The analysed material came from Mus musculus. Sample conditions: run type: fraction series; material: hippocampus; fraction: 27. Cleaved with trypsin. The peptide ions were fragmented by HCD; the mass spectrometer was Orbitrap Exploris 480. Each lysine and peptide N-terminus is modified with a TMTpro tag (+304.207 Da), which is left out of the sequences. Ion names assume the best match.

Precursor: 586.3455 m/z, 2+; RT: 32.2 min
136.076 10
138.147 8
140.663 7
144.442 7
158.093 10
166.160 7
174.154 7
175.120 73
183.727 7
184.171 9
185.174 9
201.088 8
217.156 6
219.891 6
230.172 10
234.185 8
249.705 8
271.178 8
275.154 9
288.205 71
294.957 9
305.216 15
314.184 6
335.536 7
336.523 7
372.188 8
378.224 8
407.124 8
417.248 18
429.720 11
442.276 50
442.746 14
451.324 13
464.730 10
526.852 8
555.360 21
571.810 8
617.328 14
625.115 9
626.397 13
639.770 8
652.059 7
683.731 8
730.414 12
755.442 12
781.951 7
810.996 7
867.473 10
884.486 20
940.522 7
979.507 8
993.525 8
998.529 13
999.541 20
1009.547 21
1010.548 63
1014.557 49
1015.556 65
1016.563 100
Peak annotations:
| m/z | ion |
|---|---|
| 175.120 | y1 |
| 288.205 | y2 |
| 442.276 | b1 |
| 555.360 | b2 |
| 884.486 | b5 |
| 417.248 | y3 |
| 305.216 | intact tag |
| 442.746 | b5 2+ |
| 617.328 | y5 |
| 626.397 | b3 |
| 730.414 | y6 |
| 755.442 | b4 |
| 158.093 | y1-NH3 |
| 271.178 | y2-NH3 |
| 378.224 | b4 2+ |
Plausible peptides:
#1 HIAEELR - 50%
#2 HLAEELR - 50%
Mass alone cannot separate the I and L versions.
Measured neutral mass: 1170.676 Da